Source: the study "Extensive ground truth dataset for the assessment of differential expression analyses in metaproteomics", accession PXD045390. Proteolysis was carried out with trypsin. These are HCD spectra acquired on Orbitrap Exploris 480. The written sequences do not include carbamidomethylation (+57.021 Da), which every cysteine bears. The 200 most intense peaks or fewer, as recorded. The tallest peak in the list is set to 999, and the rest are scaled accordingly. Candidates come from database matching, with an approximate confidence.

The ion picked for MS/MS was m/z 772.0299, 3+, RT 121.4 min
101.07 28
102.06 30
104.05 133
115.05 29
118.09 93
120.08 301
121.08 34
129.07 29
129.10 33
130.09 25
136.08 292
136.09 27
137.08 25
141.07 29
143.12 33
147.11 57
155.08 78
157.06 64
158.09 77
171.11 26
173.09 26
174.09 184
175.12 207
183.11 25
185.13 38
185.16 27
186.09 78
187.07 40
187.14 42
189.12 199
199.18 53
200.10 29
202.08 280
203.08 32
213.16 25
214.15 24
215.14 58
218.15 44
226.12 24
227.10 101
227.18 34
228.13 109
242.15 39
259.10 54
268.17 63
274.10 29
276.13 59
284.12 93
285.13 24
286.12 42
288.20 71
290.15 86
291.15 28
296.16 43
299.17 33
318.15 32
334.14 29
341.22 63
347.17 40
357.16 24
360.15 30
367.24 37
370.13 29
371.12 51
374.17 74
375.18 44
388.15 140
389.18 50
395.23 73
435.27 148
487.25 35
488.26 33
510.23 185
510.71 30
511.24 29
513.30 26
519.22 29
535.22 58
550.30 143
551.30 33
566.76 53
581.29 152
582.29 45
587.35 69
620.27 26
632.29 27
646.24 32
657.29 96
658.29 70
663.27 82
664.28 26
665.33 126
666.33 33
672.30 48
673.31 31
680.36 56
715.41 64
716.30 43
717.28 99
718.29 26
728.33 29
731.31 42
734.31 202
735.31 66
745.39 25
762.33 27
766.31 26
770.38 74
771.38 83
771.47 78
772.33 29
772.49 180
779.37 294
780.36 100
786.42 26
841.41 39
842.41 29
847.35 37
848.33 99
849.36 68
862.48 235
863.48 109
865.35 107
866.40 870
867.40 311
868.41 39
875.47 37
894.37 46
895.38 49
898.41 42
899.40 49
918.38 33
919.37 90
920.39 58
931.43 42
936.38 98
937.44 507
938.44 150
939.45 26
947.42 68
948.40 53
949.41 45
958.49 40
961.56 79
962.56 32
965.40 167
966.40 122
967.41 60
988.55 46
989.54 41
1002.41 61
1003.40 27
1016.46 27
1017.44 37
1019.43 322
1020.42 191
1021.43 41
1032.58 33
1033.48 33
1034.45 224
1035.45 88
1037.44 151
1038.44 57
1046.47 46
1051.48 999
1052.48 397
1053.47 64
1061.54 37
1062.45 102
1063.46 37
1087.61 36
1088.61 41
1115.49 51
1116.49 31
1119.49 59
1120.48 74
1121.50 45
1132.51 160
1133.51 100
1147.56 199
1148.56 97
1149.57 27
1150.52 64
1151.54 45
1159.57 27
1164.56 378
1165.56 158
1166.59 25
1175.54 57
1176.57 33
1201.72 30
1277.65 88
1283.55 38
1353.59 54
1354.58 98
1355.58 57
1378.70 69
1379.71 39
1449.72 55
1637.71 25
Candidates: {"NSGEFQAMATLLNASNDDFIR": 0.99}
Mods: none | Matched intensity: 57% | Bond coverage: 19 of 20 | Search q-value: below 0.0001 | Precursor neutral mass: 2313.068 Da
Ion assignments:
- y1+, 175.12
- y2+, 288.20
- y3+, 435.27
- y4+, 550.30
- y5+, 665.33
- y6+, 779.37
- y7+, 866.40
- y8+, 937.44
- y9+, 1051.48
- y10+, 1164.56
- y11+, 1277.65
- y12+, 1378.70
- y13+, 1449.72
- b2+, 202.08
- b3+, 259.10
- b4+, 388.15
- b5+, 535.22
- b6+, 663.27
- b7+, 734.31
- b8+, 865.35
- b9+, 936.38
- b10+, 1037.44
- b11+, 1150.52
- y1-NH3+, 158.09
- y9-H2O+, 1033.48
- y9-NH3+, 1034.45
- b4-H2O+, 370.13
- b4-NH3+, 371.12
- b6-NH3+, 646.24
- b7-H2O+, 716.30
- b7-NH3+, 717.28
- b8-H2O+, 847.35
- b8-NH3+, 848.33
- b9-H2O+, 918.38
- b9-NH3+, 919.37
- b10-H2O+, 1019.43
- b11-H2O+, 1132.51
- a2+, 174.09
- a4+, 360.15
- int. AT-H2O, 155.08
- int. AT, 173.09
- int. NA, 186.09
- int. GE, 187.07
- int. TL-CO, 187.14
- int. LL-CO, 199.18
- int. QA, 200.10
- int. AM, 203.08
- int. TL, 215.14
- int. LL, 227.18
- int. LN, 228.13
- int. SGE, 274.10
- int. FQ, 276.13
- int. LNA, 299.17
- int. GEF, 334.14
- int. FQA, 347.17
- immonium Q, 101.07
- immonium E, 102.06
- immonium M, 104.05
- immonium F, 120.08
- immonium F M+1, 121.08
- y4+ M+1, 551.30
- b6+ M+1, 664.28
- y5+ M+1, 666.33
- b7+ M+1, 735.31
- y7+ M+1, 867.40
- y7+ M+2, 868.41
- y8+ M+1, 938.44
- y8+ M+2, 939.45
- b10-H2O+ M+1, 1020.42
- b10-H2O+ M+2, 1021.43
- y9-NH3+ M+1, 1035.45
- b10+ M+1, 1038.44
- y9+ M+1, 1052.48
- b11-H2O+ M+1, 1133.51
- y12+ M+1, 1379.71